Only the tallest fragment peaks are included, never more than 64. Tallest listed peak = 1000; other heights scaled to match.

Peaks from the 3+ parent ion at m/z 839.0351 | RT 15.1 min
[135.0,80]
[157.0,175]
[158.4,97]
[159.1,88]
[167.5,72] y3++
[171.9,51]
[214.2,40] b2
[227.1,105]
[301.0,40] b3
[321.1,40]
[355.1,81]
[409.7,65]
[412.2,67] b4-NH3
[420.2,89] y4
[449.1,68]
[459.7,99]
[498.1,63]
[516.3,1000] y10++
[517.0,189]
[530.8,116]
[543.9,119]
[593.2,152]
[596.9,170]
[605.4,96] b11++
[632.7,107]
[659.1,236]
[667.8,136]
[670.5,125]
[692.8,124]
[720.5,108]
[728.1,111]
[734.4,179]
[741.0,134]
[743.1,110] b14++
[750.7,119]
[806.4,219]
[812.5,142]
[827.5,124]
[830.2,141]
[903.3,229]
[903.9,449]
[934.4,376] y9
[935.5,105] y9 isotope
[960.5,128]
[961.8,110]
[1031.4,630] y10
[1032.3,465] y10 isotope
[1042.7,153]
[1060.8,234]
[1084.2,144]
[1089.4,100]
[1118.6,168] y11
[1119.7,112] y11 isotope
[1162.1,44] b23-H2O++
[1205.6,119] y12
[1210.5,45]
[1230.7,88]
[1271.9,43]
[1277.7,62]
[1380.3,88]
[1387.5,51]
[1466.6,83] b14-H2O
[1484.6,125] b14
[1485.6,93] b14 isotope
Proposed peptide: GRSQEYDSGNDTSSPPSTQTSSAR (confidence 90%)
Modified residues: none | Molecular formula: C98H155N33O45 | Theoretical neutral mass: 2514.0855 Da | Mass error: -0.8 ppm | Cleavages seen: 9 of 23 | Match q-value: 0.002 | From protein: Serine/arginine repetitive matrix protein 4 (Srrm4, Q8BKA3) | Taxon: Mus musculus | Neutral mass: 2514.083 Da

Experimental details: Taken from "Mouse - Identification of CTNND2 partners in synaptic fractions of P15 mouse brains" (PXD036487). Organism: Mus musculus. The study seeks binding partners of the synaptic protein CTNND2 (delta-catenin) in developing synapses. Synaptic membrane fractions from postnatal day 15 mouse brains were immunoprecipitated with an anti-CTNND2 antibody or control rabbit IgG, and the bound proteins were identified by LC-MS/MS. Sample details: strain: Swiss; material: brain synaptic membrane fraction; time: postnatal day 15. Enzyme used for proteolysis: trypsin. For these measurements the instrument was Orbitrap Fusion and fragmentation was done by HCD. Expect fragment mass errors of up to 0.5 m/z.